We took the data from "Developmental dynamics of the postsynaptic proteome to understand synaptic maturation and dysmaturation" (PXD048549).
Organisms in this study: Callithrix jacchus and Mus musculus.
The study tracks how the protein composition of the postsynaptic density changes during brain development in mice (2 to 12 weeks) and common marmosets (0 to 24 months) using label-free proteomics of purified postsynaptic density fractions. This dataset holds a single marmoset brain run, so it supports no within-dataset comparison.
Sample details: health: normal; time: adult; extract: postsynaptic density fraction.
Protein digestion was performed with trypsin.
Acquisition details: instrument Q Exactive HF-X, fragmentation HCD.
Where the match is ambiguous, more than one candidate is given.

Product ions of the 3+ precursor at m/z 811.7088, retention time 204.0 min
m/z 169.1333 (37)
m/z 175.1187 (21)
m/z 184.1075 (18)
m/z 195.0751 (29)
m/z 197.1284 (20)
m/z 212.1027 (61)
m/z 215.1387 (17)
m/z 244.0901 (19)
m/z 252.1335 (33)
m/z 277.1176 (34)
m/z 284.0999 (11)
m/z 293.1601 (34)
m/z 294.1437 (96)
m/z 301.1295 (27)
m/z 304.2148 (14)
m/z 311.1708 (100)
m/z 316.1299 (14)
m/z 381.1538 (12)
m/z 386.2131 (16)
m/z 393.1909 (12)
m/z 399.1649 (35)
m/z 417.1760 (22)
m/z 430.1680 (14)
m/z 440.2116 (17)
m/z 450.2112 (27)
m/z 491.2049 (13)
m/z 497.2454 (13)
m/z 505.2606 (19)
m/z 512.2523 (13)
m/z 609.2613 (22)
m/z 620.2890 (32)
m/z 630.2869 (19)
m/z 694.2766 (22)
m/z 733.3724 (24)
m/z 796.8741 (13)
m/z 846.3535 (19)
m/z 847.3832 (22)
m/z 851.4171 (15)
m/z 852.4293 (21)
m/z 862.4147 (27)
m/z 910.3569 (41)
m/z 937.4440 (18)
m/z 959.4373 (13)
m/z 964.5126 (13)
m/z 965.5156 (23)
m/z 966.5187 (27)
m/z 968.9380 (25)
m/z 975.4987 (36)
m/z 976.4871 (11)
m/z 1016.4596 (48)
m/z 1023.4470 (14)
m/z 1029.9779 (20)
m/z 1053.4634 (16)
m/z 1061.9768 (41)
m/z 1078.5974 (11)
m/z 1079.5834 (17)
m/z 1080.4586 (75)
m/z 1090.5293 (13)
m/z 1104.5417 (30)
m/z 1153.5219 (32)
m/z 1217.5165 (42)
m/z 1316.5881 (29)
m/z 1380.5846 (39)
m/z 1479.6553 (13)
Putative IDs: {"NPVWNETLVYHGITDEDM[Oxidation]QR": 0.99}
Molecular formula: C105H157N29O36S | Theoretical neutral mass: 2432.1067 Da | Matched intensity: 67% | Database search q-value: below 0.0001 | Protein's organism: Callithrix jacchus | Neutral mass: 2432.105 Da | Residues the ladder does not order: N1-P2, N5-E6, T14-D15, E16-D17, M18-Q19
Labelled peaks: {"175.1187": "y1", "450.2112": "y3", "694.2766": "y5", "910.3569": "y7", "1023.4470": "y8", "1080.4586": "y9", "1217.5165": "y10", "609.2613": "y10(2+)", "1380.5846": "y11", "1479.6553": "y12", "796.8741": "y13(2+)", "847.3832": "y14(2+)", "968.9380": "y16(2+)", "1061.9768": "y17(2+)", "212.1027": "b2", "311.1708": "b3", "497.2454": "b4", "386.2131": "y3-CH4SO", "630.2869": "y5-CH4SO", "846.3535": "y7-CH4SO", "959.4373": "y8-CH4SO", "1016.4596": "y9-CH4SO", "1153.5219": "y10-CH4SO", "1316.5881": "y11-CH4SO", "1029.9779": "y17-CH4SO(2+)", "1053.4634": "y17-NH3(2+)", "195.0751": "b2-NH3", "293.1601": "b3-H2O", "294.1437": "b3-NH3", "937.4440": "b8-NH3", "184.1075": "a2", "169.1333": "int. PV-CO", "197.1284": "int. PV", "215.1387": "int. TL", "244.0901": "int. NE", "301.1295": "int. WN", "430.1680": "int. WNE"}